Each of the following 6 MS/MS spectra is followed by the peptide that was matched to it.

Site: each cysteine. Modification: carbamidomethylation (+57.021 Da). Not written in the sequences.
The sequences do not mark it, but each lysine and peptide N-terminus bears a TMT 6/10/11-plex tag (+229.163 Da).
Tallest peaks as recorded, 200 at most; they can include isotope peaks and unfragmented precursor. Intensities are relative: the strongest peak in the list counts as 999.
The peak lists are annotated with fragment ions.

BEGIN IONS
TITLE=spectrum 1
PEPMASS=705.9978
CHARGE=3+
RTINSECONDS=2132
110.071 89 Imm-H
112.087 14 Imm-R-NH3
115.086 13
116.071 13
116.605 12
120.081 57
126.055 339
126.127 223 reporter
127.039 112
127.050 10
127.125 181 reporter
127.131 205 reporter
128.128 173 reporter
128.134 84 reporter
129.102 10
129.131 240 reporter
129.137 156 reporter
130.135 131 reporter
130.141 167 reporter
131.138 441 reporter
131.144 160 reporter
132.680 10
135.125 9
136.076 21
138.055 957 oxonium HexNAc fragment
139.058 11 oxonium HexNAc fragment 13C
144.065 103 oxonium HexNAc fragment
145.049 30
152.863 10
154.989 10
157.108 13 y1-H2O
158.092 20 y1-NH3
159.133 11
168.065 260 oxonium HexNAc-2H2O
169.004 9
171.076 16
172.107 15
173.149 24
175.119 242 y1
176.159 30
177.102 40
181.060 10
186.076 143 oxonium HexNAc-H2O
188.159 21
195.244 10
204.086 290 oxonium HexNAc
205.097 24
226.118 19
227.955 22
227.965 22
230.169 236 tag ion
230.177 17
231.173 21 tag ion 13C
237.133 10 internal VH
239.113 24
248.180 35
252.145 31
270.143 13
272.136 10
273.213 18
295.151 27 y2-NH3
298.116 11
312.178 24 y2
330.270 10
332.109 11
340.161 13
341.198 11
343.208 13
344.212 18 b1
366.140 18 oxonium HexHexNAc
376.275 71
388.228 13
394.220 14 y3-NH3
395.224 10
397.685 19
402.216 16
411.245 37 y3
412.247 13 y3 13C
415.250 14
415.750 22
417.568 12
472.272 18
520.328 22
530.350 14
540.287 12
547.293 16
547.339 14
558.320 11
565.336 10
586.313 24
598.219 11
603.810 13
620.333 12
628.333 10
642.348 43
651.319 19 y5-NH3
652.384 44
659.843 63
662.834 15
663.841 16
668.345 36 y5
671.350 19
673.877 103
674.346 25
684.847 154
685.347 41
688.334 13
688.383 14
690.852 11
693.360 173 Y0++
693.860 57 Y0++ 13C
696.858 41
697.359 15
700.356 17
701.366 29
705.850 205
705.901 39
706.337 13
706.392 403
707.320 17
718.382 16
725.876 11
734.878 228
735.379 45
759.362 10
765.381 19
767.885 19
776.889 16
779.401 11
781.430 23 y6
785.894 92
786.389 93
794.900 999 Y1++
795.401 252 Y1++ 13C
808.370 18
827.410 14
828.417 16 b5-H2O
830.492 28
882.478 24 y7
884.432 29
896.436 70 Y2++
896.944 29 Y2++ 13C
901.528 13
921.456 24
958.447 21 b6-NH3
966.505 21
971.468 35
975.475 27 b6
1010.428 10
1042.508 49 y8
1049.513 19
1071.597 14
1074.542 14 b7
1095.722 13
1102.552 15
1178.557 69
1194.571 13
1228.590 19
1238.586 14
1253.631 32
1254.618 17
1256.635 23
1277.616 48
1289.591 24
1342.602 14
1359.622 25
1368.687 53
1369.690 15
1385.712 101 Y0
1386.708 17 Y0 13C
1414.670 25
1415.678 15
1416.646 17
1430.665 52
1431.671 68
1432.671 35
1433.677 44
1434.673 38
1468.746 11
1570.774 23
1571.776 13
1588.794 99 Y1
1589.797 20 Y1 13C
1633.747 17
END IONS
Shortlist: {"N[+730.2644]CTIQEVHR": "strong"}
Chemical formula: C82[13C]4H143N20[15N]O38S | Mass error: -0.6 ppm | Bond coverage: 7 of 8 | Organism: Drosophila melanogaster | Order taken from the database: Q5-E6

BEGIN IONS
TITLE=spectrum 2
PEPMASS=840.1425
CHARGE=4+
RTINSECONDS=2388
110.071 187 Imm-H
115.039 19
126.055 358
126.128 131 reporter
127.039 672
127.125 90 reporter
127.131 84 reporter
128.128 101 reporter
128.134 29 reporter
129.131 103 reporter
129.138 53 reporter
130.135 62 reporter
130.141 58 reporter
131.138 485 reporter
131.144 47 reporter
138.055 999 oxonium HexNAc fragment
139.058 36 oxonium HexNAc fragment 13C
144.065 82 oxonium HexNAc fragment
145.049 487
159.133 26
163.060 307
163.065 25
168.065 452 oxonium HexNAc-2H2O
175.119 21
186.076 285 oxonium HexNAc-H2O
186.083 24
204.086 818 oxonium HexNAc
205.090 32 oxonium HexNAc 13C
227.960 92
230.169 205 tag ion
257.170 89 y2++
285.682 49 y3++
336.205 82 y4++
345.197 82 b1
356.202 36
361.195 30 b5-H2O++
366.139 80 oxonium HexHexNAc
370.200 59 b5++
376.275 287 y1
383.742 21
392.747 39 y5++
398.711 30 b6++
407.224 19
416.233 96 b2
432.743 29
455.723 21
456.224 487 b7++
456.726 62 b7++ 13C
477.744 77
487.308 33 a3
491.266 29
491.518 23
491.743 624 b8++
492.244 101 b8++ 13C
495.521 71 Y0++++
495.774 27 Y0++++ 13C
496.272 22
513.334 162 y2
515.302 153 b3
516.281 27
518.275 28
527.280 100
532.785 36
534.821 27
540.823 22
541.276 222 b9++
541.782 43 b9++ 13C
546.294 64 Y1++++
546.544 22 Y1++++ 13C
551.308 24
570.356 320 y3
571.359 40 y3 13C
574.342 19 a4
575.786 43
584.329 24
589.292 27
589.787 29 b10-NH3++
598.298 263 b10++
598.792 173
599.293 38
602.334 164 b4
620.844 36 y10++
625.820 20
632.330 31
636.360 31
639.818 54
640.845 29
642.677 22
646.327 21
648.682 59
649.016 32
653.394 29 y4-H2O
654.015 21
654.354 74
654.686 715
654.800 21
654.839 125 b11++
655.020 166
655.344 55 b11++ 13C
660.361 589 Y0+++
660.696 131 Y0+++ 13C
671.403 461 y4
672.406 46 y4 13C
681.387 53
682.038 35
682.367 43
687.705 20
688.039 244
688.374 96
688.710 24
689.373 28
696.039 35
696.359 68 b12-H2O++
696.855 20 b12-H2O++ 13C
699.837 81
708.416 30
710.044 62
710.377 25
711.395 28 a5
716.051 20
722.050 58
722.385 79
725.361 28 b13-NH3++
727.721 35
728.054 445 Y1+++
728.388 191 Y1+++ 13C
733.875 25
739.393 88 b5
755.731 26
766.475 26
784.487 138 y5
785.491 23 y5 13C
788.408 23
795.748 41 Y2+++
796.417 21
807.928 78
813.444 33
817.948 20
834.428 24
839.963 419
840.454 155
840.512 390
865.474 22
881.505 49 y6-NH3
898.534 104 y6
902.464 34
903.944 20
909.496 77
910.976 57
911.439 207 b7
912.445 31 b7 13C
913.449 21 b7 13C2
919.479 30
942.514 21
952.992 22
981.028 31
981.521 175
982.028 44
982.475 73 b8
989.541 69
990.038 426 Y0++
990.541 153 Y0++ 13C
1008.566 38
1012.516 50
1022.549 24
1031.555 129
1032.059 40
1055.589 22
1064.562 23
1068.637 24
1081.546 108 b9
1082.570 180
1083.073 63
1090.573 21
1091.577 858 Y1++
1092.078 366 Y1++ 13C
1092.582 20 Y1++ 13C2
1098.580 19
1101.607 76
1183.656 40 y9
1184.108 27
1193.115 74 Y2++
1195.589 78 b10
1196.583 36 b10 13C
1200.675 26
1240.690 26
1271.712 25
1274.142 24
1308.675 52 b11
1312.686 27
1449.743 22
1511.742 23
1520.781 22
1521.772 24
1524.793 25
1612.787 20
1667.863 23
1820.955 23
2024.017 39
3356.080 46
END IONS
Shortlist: {"DAVSHGDAVN[+1378.4757]ITGHK": "strong"}
Chemical formula: C131[13C]8H227N25[15N]2O67 | Mass error: +0.4 ppm | Bond coverage: 14 of 14 | Organism: Drosophila melanogaster | Order taken from the database: none

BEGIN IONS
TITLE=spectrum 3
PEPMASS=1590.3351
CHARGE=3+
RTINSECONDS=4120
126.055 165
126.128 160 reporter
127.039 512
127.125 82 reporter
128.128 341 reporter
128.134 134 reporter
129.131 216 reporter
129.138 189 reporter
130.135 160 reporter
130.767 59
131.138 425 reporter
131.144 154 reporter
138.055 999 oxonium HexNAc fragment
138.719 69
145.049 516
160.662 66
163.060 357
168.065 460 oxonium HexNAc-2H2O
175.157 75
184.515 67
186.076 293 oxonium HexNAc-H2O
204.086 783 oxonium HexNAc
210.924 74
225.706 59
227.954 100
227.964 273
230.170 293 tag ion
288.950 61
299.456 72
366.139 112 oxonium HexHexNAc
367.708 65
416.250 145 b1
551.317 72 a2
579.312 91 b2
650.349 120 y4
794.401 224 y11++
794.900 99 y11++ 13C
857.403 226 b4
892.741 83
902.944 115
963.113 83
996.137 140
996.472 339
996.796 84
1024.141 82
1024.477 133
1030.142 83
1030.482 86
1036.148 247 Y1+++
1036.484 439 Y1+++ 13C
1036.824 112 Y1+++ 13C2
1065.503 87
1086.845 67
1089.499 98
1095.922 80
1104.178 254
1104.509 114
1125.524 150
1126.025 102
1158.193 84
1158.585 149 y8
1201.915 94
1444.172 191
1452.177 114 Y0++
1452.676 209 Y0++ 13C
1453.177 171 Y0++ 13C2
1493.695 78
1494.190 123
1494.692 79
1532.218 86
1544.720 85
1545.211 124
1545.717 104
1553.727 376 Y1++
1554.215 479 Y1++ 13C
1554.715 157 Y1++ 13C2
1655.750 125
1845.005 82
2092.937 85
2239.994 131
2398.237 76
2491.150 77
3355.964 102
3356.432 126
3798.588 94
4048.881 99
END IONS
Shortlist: {"WYYDN[+1864.6342]ETDICRPFTYGGCK with an M+1 precursor": "strong"}
Chemical formula: C195[13C]8H305N31[15N]2O93S2 | Bond coverage: 6 of 18 | Organism: Drosophila melanogaster | Order taken from the database: Y3-D4, N5-D8, I9-R11, P12-Y15, G16-K19

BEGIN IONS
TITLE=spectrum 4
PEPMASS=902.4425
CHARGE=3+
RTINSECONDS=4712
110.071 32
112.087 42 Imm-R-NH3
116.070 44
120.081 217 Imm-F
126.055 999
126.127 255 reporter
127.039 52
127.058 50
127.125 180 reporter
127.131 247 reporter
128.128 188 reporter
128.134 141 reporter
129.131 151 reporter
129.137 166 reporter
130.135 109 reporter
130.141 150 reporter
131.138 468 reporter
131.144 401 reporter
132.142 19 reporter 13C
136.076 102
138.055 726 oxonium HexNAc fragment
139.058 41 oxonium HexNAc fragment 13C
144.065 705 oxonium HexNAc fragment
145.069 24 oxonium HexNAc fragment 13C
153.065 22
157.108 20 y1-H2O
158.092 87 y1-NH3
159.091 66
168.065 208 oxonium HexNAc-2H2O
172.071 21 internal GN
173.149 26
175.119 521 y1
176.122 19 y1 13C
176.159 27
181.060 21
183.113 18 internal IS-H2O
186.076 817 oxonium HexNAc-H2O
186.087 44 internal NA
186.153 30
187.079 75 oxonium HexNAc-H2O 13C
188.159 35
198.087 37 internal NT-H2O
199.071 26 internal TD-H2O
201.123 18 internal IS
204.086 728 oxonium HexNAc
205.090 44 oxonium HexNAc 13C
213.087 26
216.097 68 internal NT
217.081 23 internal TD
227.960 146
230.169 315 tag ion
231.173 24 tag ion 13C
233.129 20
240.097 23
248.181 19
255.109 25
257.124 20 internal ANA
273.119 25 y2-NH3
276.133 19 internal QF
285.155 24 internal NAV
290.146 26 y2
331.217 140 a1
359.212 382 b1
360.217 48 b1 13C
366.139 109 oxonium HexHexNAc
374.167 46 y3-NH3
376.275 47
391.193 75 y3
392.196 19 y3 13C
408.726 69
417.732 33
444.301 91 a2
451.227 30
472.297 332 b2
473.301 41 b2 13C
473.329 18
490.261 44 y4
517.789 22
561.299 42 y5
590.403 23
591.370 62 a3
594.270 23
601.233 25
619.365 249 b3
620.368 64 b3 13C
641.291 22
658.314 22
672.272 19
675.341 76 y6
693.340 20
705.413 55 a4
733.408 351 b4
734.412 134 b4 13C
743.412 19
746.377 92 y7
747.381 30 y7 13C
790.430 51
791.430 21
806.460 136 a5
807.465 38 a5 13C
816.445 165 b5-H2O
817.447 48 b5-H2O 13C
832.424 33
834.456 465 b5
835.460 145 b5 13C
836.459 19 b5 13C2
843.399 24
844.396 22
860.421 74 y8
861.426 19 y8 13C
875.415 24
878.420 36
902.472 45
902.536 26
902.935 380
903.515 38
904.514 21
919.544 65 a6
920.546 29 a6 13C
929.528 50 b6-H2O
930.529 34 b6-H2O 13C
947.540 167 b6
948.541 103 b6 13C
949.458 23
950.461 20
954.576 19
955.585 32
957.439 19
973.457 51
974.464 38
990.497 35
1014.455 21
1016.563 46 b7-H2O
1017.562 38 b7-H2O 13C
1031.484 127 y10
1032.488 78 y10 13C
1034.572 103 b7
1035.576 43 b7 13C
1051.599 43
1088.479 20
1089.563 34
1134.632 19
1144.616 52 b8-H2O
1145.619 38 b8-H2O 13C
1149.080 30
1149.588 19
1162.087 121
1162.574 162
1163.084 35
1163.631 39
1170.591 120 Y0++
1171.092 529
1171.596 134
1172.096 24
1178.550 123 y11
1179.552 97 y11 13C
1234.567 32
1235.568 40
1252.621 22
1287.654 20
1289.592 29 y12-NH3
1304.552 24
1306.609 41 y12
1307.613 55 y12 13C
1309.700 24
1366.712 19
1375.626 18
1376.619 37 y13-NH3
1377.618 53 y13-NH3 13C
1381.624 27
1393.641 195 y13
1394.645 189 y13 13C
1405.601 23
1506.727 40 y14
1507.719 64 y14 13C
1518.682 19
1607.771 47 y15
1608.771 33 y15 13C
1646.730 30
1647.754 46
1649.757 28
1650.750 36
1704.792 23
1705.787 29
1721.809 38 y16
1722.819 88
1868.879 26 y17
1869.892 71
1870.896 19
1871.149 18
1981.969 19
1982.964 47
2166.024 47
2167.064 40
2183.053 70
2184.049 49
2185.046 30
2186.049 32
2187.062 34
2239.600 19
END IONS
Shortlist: {"ELFNTISQFGNNANAVTDR + O-linked sugar of composition HexNAc1Hex1 (+365.132 Da) (site open)": "strong"}

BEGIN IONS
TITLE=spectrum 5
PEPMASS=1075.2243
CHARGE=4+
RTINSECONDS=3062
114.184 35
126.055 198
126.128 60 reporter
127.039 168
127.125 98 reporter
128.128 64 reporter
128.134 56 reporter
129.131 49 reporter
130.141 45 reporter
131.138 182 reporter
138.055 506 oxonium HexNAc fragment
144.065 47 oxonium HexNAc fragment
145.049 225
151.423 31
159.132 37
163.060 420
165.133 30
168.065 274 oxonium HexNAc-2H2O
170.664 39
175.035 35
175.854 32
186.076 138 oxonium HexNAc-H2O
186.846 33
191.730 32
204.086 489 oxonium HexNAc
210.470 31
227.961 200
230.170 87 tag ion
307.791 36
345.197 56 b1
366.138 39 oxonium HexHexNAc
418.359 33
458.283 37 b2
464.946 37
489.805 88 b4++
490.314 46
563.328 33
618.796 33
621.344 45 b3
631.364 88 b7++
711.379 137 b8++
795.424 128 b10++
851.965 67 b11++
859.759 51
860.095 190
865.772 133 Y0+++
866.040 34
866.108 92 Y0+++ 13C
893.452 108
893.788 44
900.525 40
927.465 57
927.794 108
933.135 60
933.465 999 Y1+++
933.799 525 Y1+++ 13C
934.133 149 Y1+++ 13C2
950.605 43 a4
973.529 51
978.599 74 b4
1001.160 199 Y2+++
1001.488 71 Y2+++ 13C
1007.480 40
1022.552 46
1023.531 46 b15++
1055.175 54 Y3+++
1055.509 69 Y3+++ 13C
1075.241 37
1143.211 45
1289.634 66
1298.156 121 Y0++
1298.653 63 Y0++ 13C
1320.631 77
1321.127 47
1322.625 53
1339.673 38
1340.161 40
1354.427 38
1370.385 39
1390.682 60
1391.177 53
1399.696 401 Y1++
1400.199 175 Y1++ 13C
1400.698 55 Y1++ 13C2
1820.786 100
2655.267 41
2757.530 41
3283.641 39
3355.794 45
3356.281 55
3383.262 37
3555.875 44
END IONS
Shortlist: {"DIYKPGECPALSAN[+1702.5813]ASGCAR": "strong"}
Chemical formula: C168[13C]8H287N31[15N]2O85S2 | Mass error: -2.8 ppm | Bond coverage: 9 of 19 | Order taken from the database: P5-E7, P9-A10, S12-A15, S16-R20

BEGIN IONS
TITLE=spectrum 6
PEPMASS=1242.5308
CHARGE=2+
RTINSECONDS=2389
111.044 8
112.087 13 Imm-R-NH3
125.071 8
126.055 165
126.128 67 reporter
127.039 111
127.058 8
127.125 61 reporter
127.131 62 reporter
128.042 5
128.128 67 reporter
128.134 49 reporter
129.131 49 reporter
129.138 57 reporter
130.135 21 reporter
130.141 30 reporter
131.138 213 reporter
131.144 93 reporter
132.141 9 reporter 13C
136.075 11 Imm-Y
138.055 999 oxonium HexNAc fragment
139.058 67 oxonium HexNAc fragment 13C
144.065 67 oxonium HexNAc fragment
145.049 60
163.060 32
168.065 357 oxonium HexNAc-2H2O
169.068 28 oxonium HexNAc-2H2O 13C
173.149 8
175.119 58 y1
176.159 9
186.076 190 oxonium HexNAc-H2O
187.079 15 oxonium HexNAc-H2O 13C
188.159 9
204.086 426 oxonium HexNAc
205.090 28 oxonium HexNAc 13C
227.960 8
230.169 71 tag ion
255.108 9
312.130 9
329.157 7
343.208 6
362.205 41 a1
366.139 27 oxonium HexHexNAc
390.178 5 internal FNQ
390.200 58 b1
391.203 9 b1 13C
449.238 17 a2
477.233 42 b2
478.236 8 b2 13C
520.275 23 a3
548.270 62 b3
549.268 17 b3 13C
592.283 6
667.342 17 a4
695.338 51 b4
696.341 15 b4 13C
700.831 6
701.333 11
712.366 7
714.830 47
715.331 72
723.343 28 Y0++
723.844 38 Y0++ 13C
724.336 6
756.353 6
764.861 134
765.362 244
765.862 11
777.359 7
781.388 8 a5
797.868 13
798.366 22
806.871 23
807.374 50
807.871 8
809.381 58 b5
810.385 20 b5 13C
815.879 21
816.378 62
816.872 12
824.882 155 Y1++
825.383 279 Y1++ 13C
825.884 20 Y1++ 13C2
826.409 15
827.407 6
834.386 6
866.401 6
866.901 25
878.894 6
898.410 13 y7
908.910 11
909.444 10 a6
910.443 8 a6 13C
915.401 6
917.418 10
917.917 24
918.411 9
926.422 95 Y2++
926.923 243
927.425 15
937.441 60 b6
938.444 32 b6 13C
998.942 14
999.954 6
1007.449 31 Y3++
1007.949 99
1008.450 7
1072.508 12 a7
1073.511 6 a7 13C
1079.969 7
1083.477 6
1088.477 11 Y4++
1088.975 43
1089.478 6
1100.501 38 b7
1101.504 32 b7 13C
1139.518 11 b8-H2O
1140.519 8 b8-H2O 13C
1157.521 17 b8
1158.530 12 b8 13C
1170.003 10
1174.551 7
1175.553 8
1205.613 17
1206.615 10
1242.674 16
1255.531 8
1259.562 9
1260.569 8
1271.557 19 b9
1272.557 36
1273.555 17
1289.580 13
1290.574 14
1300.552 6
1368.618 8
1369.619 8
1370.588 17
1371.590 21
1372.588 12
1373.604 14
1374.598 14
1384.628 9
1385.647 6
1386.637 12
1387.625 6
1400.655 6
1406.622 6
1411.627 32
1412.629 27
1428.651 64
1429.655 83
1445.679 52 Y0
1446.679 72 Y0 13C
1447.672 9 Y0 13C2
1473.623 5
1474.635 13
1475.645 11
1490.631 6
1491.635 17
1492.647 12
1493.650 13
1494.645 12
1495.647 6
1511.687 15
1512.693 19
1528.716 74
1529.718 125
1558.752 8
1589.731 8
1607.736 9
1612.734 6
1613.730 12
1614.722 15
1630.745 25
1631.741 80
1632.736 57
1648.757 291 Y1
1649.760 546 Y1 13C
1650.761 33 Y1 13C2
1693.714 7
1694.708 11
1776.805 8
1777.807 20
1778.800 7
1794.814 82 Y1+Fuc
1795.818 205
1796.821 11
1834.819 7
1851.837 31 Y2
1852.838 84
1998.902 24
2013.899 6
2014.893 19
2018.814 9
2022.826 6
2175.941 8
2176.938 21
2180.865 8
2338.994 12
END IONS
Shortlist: {"CSAFNQYGN[+1038.3751]R": "strong"}
Chemical formula: C98[13C]4H159N20[15N]O48S | Mass error: -0.0 ppm | Bond coverage: 9 of 9 | Organism: Drosophila melanogaster | Order taken from the database: none

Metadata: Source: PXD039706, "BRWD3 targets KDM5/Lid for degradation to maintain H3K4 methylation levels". Derived from Drosophila melanogaster. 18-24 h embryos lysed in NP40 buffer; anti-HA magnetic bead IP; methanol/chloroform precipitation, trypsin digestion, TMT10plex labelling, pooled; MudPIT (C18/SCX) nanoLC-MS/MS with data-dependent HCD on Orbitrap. Experimental condition: material: embryos; time: 18-24 h after egg laying; extract: anti-HA immunoprecipitation; mixed conditions: BRWD3-HA IP and Oregon-R control IP, 3 replicates each. The digestion used trypsin. MS2 spectra: HCD, acquired on Orbitrap Fusion.